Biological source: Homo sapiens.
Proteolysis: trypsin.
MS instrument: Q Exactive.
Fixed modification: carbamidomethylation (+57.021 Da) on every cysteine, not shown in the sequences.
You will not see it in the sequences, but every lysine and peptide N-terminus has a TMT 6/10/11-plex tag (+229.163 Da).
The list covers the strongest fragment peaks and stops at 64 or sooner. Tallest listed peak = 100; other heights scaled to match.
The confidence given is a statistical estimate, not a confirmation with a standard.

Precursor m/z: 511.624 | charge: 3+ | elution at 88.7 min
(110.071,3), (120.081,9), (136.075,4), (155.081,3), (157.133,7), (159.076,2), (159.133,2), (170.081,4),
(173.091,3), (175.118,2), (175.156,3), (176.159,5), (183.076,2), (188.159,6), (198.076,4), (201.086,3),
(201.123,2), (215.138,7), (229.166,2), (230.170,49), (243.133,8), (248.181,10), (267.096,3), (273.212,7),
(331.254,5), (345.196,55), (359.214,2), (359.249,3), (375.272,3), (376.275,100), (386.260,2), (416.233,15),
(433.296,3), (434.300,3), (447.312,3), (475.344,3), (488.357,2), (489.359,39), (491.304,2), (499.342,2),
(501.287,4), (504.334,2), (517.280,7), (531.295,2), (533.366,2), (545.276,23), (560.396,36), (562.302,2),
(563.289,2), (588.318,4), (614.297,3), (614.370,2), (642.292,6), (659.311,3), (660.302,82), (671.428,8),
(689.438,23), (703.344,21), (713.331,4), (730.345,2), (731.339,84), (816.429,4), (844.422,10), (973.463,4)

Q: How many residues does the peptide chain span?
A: 10 residues in total.

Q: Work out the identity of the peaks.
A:
376.275 y1 +K
489.359 y2 +L
560.396 y3 +A
689.438 y4 +E
345.196 b1 +N[Deamidated]
416.233 b2 +A
545.276 b3 +E
660.302 b4 +N[Deamidated]
731.339 b5 +A
844.422 b6 +I
973.463 b7 +E
359.249 y1-NH3
671.428 y4-H2O
642.292 b4-H2O
713.331 b5-H2O
517.280 a3
703.344 a5
816.429 a6
173.091 internal AE-CO
183.076 internal AE-H2O
201.086 internal AE
215.138 internal IE-CO
243.133 internal IE
230.170 cleaved tag

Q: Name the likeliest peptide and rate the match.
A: N[Deamidated]AEN[Deamidated]AIEALK
Estimated confidence: 0.99

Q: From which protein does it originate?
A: Sarcoplasmic/endoplasmic reticulum calcium ATPase 1 (ATP2A1, O14983), residues 111 to 120; number of other genes with the same peptide: 1.

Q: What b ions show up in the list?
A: b1, b2, b3, b4, b5, b6 and b7.

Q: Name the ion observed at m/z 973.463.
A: The annotation at m/z 973.463 is b7, which stands for the first 7 residues (NAENAIE), charge 1+.